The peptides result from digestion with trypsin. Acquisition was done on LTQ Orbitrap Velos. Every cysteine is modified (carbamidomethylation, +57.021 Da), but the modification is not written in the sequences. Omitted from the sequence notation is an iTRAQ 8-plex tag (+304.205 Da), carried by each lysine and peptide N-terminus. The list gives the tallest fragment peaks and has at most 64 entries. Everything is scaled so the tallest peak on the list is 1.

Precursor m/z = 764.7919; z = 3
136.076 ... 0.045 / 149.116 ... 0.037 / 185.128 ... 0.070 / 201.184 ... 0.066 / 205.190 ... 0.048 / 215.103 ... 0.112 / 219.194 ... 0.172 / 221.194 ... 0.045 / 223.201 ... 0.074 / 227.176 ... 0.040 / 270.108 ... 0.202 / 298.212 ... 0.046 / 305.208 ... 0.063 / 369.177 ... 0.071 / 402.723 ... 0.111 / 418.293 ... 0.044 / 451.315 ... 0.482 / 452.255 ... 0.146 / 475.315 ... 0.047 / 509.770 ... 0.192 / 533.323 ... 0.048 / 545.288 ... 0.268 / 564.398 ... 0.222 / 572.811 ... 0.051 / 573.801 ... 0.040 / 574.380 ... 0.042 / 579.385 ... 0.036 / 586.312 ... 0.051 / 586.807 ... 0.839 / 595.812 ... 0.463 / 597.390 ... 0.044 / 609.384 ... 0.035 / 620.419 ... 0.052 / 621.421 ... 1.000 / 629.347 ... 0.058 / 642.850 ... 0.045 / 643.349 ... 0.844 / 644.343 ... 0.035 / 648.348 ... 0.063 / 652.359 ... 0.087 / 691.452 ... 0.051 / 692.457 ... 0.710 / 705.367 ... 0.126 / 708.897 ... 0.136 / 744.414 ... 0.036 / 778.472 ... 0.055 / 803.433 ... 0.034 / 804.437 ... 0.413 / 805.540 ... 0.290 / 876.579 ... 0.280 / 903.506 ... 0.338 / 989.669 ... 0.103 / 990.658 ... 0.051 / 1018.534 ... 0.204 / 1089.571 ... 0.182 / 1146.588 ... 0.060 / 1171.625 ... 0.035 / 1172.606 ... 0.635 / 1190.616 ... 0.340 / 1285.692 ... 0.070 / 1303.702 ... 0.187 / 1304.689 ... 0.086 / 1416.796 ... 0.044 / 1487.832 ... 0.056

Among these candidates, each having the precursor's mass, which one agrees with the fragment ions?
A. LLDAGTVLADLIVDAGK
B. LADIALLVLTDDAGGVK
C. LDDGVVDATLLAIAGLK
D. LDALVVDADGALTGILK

C = LDDGVVDATLLAIAGLK.

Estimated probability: 0.99
Fragment matches: y1 +K 451.315, y2 +L 564.398, y3 +G 621.421, y4 +A 692.457, y5 +I 805.540, y6 +A 876.579, y7 +L 989.669, b1 +L 418.293, b2 +D 533.323, b3 +D 648.348, b4 +G 705.367, b5 +V 804.437, b6 +V 903.506, b7 +D 1018.534, b8 +A 1089.571, b9 +T 1190.616, b10 +L 1303.702, b11 +L 1416.796, b12 +A 1487.832, b9-H2O 1172.606, b10-H2O 1285.692, internal LA 185.128, internal VD 215.103, internal LL 227.176, internal LLA 298.212